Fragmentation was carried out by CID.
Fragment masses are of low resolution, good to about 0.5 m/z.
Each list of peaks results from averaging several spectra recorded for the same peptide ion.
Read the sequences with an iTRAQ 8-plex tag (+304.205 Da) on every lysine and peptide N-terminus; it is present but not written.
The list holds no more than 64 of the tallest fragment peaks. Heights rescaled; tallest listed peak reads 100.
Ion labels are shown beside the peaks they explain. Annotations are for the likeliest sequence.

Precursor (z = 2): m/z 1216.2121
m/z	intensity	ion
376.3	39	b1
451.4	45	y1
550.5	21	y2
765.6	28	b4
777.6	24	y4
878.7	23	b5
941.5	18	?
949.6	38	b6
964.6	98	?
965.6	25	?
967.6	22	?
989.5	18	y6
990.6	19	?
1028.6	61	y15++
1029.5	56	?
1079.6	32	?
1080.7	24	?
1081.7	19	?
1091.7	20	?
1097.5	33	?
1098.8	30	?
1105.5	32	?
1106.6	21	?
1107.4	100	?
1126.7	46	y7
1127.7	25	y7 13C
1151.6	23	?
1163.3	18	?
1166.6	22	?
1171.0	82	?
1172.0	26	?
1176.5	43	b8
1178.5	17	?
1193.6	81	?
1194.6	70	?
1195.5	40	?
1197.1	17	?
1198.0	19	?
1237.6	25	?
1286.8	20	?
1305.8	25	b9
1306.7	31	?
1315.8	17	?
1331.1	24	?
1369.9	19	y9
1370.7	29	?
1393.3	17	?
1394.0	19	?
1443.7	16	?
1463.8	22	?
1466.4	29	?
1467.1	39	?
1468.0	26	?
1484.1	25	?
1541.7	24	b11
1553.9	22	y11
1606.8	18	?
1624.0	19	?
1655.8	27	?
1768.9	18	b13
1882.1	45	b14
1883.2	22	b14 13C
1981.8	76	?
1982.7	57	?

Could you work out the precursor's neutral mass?
The calculation (m/z − 1.00728) × 2 returns 2430.410 Da.

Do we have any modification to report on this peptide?
Modifications to report: none.

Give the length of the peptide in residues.
Residue count: 16.

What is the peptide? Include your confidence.
APEYLALNEHVLNIVK
Conf.: 0.99
Other candidates: n/a

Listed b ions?
b1, b4, b5, b6, b8, b9, b11, b13 and b14.